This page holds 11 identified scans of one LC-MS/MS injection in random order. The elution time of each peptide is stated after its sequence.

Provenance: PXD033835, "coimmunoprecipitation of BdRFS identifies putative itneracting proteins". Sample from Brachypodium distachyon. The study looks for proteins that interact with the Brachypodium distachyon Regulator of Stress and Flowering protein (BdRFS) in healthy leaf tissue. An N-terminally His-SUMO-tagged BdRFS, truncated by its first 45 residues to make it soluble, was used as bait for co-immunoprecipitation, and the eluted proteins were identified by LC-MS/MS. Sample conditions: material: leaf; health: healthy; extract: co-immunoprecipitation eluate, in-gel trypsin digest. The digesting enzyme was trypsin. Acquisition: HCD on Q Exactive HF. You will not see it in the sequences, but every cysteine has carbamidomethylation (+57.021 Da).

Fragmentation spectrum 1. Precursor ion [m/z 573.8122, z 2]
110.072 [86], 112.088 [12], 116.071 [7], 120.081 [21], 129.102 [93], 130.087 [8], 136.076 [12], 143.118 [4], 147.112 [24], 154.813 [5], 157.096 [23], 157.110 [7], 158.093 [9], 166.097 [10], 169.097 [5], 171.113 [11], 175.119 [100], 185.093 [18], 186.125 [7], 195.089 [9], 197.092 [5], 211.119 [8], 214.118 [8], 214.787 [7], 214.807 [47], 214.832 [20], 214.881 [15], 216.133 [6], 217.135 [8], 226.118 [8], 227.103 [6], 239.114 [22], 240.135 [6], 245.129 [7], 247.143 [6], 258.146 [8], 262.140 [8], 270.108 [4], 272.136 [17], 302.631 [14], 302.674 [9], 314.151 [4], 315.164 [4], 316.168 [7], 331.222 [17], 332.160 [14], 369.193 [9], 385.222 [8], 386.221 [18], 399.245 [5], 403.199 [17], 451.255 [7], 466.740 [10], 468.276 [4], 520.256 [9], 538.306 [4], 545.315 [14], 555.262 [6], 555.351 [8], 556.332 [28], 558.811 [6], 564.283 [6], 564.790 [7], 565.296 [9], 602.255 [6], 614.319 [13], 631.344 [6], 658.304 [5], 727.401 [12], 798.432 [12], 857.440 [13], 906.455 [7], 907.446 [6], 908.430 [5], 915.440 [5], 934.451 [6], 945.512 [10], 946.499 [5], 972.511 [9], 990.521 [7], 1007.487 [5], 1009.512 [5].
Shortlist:
1) SPFAIYHRR (0.99)
Annotation: 110.072 = H immonium, 112.088 = R-NH3 immonium, 120.081 = F immonium, 136.076 = Y immonium, 157.096 = a2, 157.110 = y1-H2O, 158.093 = y1-NH3, 175.119 = y1, 185.093 = b2, 314.151 = b3-H2O, 316.168 = internal PFA, 331.222 = y2, 332.160 = b3, 403.199 = b4, 451.255 = y3-NH3, 468.276 = y3, 565.296 = prec-NH3²⁺, 614.319 = y4-NH3, 631.344 = y4, 727.401 = y5-NH3, 798.432 = y6-NH3, 945.512 = y7-NH3, 972.511 = b8
tR = 5.9 min

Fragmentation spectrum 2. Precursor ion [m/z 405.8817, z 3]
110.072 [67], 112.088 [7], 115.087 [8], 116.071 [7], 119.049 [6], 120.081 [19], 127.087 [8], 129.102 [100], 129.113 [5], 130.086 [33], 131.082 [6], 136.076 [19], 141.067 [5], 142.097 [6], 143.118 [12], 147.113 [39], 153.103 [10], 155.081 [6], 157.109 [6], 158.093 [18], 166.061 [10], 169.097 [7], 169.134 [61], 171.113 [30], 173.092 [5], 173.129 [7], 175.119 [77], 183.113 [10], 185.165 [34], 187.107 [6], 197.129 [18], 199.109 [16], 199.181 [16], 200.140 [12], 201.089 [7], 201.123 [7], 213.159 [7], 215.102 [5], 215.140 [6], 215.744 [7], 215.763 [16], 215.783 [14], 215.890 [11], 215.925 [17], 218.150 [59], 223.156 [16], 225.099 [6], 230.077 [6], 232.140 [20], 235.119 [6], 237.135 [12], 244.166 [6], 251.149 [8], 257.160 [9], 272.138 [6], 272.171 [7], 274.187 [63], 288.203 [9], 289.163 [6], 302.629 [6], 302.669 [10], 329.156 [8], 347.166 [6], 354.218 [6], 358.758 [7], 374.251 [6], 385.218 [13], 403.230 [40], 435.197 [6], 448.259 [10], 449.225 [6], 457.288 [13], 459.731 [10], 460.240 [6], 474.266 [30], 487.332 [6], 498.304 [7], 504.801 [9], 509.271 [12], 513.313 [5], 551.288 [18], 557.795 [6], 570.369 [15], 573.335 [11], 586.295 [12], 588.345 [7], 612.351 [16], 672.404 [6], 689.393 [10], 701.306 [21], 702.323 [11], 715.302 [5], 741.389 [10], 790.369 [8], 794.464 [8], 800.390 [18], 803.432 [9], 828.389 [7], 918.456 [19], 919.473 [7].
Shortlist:
1) TPVDNSLRDAK (0.98)
Annotation: 112.088 = R-NH3 immonium, 129.102 = y1-H2O, 129.113 = R immonium, 130.086 = y1-NH3, 147.113 = y1, 171.113 = a2, 199.109 = b2, 200.140 = y2-H2O, 201.123 = y2-NH3, 218.150 = y2, 459.731 = y8²⁺, 509.271 = y9²⁺, 557.795 = y10²⁺, 689.393 = y6, 803.432 = y7, 918.456 = y8
tR = 5.9 min

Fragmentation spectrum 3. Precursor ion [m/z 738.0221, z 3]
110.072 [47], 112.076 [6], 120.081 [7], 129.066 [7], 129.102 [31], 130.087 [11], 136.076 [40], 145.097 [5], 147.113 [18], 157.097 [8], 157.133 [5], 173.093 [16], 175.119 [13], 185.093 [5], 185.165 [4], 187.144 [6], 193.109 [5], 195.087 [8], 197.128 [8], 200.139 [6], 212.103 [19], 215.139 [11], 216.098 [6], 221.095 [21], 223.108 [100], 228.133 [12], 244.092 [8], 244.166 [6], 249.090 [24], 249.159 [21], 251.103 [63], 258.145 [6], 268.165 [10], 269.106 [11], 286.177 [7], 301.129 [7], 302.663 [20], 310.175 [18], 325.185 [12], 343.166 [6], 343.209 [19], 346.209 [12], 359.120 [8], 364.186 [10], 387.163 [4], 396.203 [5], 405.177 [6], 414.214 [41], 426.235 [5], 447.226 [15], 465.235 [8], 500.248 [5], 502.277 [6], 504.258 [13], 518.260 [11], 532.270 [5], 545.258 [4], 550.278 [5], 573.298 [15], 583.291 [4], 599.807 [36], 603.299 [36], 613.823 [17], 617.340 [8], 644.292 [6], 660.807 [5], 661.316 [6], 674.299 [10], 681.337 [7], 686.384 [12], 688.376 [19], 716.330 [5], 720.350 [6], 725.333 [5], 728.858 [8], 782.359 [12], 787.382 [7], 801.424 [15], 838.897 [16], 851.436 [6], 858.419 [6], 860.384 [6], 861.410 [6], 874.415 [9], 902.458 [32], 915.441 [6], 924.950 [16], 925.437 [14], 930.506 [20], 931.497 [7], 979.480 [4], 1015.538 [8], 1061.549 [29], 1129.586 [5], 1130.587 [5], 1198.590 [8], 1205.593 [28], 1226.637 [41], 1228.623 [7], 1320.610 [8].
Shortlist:
1) SYITALNEDPEQYRADAQK (0.99)
Annotation: 129.102 = y1-H2O, 130.087 = y1-NH3, 136.076 = Y immonium, 147.113 = y1, 223.108 = a2, 251.103 = b2, 258.145 = y2-NH3, 268.165 = internal ITA-H2O, 286.177 = internal ITA, 346.209 = y3, 359.120 = internal NED, 364.186 = b3, 447.226 = b4-H2O, 465.235 = b4, 518.260 = b5-H2O, 532.270 = y5, 603.299 = y10²⁺, 660.807 = y11²⁺, 688.376 = y6, 716.330 = y12-H2O²⁺, 725.333 = y12²⁺, 782.359 = y13²⁺, 838.897 = y14²⁺, 851.436 = y7, 874.415 = y15²⁺, 924.950 = y16²⁺, 979.480 = y8, 1205.593 = y10, 1320.610 = y11
tR = 17.6 min

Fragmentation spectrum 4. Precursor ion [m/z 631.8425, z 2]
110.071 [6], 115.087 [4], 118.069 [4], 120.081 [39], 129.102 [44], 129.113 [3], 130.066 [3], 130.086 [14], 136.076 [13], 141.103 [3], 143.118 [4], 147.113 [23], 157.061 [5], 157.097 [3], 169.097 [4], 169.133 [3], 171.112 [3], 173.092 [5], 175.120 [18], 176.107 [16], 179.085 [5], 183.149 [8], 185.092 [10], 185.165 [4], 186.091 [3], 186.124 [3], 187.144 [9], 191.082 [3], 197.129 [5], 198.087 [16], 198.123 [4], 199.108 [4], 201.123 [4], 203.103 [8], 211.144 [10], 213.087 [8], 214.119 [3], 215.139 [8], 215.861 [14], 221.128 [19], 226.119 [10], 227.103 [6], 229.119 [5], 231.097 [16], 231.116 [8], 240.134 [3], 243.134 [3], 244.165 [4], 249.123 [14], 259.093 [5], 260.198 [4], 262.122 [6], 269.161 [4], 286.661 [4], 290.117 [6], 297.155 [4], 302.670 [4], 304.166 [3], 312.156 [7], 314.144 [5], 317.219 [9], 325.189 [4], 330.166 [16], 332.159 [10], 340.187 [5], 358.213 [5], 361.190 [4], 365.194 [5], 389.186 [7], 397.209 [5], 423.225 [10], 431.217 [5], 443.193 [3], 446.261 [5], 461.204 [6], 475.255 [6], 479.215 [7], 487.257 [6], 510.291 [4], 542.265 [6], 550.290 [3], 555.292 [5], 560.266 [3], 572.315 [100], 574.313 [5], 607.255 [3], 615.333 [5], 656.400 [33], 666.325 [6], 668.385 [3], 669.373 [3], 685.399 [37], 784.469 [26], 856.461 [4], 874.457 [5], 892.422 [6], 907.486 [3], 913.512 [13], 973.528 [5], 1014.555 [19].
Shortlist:
1) FTTEVIPVNSR (0.99)
Annotation: 120.081 = F immonium, 129.113 = R immonium, 175.120 = y1, 221.128 = a2, 231.116 = b2-H2O, 249.123 = b2, 286.661 = y5²⁺, 312.156 = internal TEV-H2O, 330.166 = internal TEV, 332.159 = b3-H2O, 431.217 = internal TTEV, 461.204 = b4-H2O, 475.255 = y4, 479.215 = b4, 555.292 = y5-NH3, 560.266 = b5-H2O, 572.315 = y5, 685.399 = y6, 784.469 = y7, 913.512 = y8, 1014.555 = y9
tR = 17.4 min

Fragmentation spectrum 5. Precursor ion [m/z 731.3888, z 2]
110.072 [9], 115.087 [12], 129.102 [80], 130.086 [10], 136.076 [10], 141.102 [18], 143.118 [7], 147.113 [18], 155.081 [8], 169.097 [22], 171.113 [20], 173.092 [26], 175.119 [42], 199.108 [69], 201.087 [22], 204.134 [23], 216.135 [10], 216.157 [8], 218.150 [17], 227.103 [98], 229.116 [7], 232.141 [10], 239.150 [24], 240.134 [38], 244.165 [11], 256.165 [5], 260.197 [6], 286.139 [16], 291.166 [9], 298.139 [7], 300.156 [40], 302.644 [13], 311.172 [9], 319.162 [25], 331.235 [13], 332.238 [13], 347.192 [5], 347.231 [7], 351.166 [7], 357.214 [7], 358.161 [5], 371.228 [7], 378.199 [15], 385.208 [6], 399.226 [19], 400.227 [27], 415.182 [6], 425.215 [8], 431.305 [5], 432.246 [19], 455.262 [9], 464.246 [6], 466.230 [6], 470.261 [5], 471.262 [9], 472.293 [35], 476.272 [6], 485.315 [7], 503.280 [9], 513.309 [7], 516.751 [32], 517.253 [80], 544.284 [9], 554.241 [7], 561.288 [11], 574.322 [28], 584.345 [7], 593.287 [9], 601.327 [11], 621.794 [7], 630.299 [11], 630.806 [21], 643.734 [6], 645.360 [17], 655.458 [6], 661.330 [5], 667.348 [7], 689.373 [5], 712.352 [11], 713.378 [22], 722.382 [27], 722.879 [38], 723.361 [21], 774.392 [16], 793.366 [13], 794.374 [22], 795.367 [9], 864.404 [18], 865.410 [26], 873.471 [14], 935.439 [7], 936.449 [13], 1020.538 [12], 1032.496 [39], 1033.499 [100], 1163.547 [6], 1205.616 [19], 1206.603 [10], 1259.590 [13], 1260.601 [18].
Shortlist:
1) QKGGAFVEAPVSGSK (0.99)
Annotation: 129.102 = y1-H2O, 130.086 = y1-NH3, 147.113 = y1, 216.135 = y2-H2O, 239.150 = b2-H2O, 240.134 = b2-NH3, 291.166 = y3, 378.199 = y4, 425.215 = b5-NH3, 574.322 = y6, 645.360 = y7, 667.348 = y14²⁺, 722.382 = prec-H2O²⁺, 722.879 = prec-NH3²⁺, 774.392 = y8, 873.471 = y9, 1020.538 = y10, 1205.616 = y13
tR = 6.8 min

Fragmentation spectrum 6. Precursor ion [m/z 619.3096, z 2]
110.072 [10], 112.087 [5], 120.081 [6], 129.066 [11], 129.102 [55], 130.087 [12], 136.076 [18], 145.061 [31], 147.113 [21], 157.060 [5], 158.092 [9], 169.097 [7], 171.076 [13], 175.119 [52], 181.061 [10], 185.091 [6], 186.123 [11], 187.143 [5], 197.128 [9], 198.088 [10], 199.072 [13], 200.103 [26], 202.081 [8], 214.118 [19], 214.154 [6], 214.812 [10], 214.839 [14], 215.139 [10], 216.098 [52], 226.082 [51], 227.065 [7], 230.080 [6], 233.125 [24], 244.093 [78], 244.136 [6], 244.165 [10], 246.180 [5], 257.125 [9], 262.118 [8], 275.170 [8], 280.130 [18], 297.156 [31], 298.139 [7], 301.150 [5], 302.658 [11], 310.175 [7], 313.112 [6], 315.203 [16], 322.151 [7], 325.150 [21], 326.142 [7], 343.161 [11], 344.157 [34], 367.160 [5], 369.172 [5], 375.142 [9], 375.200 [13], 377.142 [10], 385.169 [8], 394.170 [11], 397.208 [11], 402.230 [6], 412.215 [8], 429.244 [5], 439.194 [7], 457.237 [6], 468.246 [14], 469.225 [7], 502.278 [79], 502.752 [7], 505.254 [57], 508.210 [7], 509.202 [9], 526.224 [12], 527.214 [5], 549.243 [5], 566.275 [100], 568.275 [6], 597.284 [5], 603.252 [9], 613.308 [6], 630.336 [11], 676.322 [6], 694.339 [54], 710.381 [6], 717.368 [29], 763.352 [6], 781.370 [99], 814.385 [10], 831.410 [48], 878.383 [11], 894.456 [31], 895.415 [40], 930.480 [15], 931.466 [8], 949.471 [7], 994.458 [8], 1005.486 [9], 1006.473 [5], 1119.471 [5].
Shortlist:
1) SGAQISPEASYK (0.99)
Annotation: 129.102 = y1-H2O, 130.087 = y1-NH3, 136.076 = Y immonium, 145.061 = b2, 147.113 = y1, 198.088 = b3-H2O, 216.098 = b3, 257.125 = internal GAQ, 280.130 = internal PEA-H2O, 298.139 = internal PEA, 310.175 = y2, 326.142 = b4-H2O, 344.157 = b4, 385.169 = internal SPEA, 397.208 = y3, 429.244 = a5, 457.237 = b5, 468.246 = y4, 502.752 = y9-H2O²⁺, 597.284 = y5, 694.339 = y6, 781.370 = y7, 894.456 = y8, 1005.486 = y9-NH3
tR = 8.1 min

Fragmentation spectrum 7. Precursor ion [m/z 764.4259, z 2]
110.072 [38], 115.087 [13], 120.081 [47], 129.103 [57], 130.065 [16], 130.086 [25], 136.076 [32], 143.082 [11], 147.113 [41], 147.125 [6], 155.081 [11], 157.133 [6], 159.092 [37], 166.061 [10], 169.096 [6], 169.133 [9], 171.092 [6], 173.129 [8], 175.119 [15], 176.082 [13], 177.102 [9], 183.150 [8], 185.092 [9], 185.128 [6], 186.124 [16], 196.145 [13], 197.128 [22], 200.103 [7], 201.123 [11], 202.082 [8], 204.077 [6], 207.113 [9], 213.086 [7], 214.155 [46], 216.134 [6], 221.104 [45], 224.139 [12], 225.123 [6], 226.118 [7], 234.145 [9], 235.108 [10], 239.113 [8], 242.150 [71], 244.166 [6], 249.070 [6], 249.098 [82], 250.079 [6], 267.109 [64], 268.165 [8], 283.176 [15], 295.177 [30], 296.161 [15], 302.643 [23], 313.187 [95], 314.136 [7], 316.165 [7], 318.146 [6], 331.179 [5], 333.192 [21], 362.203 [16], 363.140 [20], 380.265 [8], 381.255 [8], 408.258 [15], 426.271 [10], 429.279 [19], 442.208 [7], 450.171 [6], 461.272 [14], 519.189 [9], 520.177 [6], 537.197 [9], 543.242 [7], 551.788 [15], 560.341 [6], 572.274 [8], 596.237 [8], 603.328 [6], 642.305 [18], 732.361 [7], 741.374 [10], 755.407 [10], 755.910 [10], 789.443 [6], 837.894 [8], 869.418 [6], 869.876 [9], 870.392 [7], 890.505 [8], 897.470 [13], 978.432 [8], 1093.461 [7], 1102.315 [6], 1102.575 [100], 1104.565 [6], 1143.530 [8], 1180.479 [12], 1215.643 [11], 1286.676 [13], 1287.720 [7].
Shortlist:
1) QLALPDTTQVVGASK (0.99)
Annotation: 129.103 = y1-H2O, 130.086 = y1-NH3, 147.113 = y1, 214.155 = a2, 216.134 = y2-H2O, 224.139 = b2-H2O, 225.123 = b2-NH3, 234.145 = y2, 242.150 = b2, 295.177 = b3-H2O, 296.161 = b3-NH3, 313.187 = b3, 314.136 = internal PDT, 362.203 = y4, 408.258 = b4-H2O, 426.271 = b4, 461.272 = y5, 543.242 = internal PDTTQ, 551.788 = y11²⁺, 560.341 = y6, 642.305 = internal PDTTQV, 755.910 = prec-NH3²⁺, 789.443 = y8, 1102.575 = y11
tR = 19.5 min

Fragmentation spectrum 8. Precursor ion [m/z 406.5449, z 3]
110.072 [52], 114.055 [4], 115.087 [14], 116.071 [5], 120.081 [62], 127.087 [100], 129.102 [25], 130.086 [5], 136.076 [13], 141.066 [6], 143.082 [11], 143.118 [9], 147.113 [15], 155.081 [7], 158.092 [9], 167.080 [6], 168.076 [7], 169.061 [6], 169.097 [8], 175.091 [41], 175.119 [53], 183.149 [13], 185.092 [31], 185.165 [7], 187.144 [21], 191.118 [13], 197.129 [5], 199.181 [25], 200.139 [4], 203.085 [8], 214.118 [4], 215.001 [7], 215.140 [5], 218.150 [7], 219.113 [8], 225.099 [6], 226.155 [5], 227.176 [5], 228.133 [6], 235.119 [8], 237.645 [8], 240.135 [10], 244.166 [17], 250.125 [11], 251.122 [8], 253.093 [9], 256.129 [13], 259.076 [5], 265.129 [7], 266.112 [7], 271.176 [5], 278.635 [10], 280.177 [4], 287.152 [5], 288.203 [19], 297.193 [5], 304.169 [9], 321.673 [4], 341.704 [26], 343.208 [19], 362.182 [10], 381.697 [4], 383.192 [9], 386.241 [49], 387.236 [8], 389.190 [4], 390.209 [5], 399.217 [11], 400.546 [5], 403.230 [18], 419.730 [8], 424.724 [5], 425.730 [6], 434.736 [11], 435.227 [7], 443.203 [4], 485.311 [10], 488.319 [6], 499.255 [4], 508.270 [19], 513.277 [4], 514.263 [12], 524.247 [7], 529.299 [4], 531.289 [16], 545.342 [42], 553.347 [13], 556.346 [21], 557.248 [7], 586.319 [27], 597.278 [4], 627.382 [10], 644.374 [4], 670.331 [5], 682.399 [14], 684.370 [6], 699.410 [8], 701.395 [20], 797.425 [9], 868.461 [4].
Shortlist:
1) AMFADHGTVLR (0.99)
Annotation: 110.072 = H immonium, 120.081 = F immonium, 158.092 = y1-NH3, 175.091 = a2, 175.119 = y1, 203.085 = b2, 271.176 = y2-NH3, 288.203 = y2, 341.704 = y6²⁺, 390.209 = y7-H2O²⁺, 399.217 = y7²⁺, 425.730 = y8-H2O²⁺, 434.736 = y8²⁺, 488.319 = y4, 508.270 = y9²⁺, 545.342 = y5, 682.399 = y6, 797.425 = y7, 868.461 = y8
tR = 10.7 min

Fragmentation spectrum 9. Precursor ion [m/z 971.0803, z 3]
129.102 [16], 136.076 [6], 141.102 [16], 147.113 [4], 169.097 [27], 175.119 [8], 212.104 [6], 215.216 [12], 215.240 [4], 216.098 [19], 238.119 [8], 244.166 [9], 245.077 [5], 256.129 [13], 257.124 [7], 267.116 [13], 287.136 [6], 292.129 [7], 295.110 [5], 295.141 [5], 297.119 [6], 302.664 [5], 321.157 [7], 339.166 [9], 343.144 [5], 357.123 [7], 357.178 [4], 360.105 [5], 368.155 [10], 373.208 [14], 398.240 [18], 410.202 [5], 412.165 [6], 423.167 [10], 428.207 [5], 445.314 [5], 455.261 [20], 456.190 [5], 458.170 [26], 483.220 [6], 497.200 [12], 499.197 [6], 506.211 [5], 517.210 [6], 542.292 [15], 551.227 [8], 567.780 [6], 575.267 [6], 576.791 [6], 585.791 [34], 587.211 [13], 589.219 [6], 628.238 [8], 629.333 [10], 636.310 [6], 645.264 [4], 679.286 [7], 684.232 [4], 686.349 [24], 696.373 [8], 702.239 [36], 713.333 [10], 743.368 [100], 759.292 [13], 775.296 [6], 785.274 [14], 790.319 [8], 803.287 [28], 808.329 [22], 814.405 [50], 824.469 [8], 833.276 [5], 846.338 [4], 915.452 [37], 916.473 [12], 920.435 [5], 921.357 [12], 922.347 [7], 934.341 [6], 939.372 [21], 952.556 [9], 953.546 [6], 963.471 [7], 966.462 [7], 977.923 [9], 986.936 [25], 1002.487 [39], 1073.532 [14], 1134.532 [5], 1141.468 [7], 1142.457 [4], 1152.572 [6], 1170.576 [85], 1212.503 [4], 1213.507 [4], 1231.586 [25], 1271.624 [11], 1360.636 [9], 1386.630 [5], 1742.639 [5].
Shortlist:
1) MYQGAGAEMPGGMDEDTPASTAGGSSGPGPK (0.99)
Annotation: 129.102 = y1-H2O, 136.076 = Y immonium, 141.102 = internal PA-CO, 147.113 = y1, 169.097 = internal PA, 212.104 = internal PGG, 238.119 = internal PAS-H2O, 244.166 = y2, 245.077 = internal DE, 256.129 = internal PAS, 257.124 = internal QGA, 267.116 = a2, 287.136 = internal TAGG, 292.129 = internal YQ, 295.110 = b2, 343.144 = internal MPGG, 357.178 = internal TPAS, 360.105 = internal DED, 398.240 = y4, 423.167 = b3, 455.261 = y5, 458.170 = internal PGGMD, 542.292 = y6, 551.227 = b5, 576.791 = y14-H2O²⁺, 585.791 = y14²⁺, 587.211 = internal PGGMDE, 629.333 = y7, 636.310 = y15²⁺, 679.286 = b7, 686.349 = y8, 743.368 = y9, 790.319 = b8-H2O, 808.329 = b8, 814.405 = y10, 915.452 = y11, 921.357 = b9-H2O, 922.347 = b9-NH3, 939.372 = b9, 977.923 = y22-H2O²⁺, 986.936 = y22²⁺, 1002.487 = y12, 1073.532 = y13, 1152.572 = y14-H2O, 1170.576 = y14, 1271.624 = y15
tR = 17.5 min

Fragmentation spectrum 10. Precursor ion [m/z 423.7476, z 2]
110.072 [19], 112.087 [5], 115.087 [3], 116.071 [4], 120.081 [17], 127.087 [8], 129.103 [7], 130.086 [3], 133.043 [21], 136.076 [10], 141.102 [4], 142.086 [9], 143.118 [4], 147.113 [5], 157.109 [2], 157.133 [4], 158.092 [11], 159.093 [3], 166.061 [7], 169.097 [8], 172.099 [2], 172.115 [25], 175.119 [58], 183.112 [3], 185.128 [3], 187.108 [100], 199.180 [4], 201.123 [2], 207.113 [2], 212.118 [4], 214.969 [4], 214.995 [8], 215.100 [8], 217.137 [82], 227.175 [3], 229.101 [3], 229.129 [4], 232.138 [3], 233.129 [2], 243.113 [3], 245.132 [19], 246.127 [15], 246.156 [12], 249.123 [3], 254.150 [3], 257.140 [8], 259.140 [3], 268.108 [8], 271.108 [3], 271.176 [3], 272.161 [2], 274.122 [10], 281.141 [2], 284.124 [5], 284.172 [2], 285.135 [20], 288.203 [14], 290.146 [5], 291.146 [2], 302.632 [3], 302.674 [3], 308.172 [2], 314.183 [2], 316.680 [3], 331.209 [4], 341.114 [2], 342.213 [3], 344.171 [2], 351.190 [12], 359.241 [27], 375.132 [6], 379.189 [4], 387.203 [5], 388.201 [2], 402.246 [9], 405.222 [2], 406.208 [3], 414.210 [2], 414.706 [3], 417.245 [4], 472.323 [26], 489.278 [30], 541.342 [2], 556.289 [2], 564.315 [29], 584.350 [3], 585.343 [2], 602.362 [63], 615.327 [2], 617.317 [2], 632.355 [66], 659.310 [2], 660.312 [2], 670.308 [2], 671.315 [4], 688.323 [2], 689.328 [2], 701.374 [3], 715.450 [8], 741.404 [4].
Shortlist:
1) MILSAVGR (0.99)
Annotation: 112.087 = R-NH3 immonium, 157.109 = y1-H2O, 158.092 = y1-NH3, 175.119 = y1, 217.137 = a2, 232.138 = y2, 245.132 = b2, 254.150 = internal LSA-H2O, 272.161 = internal LSA, 314.183 = y3-NH3, 331.209 = y3, 402.246 = y4, 489.278 = y5, 584.350 = y6-H2O, 602.362 = y6, 715.450 = y7
tR = 15.1 min

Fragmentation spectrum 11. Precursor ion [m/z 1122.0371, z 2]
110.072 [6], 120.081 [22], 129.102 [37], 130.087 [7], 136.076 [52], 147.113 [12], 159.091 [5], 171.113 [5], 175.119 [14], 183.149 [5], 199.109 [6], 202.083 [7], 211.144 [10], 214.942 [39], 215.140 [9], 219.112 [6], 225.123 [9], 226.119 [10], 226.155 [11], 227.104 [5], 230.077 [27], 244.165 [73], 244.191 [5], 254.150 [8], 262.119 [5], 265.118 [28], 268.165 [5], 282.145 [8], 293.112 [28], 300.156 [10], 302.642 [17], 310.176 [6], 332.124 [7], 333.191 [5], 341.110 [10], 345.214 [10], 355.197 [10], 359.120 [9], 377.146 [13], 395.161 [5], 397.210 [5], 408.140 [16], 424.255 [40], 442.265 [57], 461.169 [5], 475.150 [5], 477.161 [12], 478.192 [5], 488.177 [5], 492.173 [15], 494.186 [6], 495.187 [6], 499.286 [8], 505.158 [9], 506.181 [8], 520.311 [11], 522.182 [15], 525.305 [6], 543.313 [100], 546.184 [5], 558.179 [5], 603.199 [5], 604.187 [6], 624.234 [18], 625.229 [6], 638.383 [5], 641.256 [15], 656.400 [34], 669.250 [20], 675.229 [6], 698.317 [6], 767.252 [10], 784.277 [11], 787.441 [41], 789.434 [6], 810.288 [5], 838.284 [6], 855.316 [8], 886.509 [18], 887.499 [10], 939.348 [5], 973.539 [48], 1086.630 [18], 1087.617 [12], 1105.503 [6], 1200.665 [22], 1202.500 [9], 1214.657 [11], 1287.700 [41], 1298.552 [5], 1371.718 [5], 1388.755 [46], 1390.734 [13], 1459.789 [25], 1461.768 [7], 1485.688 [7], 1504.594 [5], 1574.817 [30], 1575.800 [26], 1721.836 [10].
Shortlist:
1) YEDNFDATSNLSVMITPTPK (0.99)
Annotation: 120.081 = F immonium, 129.102 = y1-H2O, 130.087 = y1-NH3, 136.076 = Y immonium, 147.113 = y1, 171.113 = internal TP-CO, 199.109 = internal TP, 202.083 = internal SN, 215.140 = internal IT, 226.155 = y2-H2O, 230.077 = internal DN, 244.165 = y2, 262.119 = internal NF, 265.118 = a2, 282.145 = internal TPT-H2O, 293.112 = b2, 300.156 = internal TPT, 341.110 = internal EDN-H2O, 345.214 = y3, 359.120 = internal EDN, 377.146 = internal DNF, 397.210 = internal TPTP, 408.140 = b3, 424.255 = y4-H2O, 442.265 = y4, 492.173 = internal DNFD, 494.186 = a4, 505.158 = b4-NH3, 522.182 = b4, 525.305 = y5-H2O, 543.313 = y5, 638.383 = y6-H2O, 641.256 = a5, 656.400 = y6, 669.250 = b5, 767.252 = b6-NH3, 784.277 = b6, 787.441 = y7, 838.284 = b7-NH3, 855.316 = b7, 886.509 = y8, 939.348 = b8-NH3, 973.539 = y9, 1086.630 = y10, 1200.665 = y11, 1287.700 = y12, 1371.718 = y13-NH3, 1388.755 = y13, 1459.789 = y14, 1574.817 = y15
tR = 25.6 min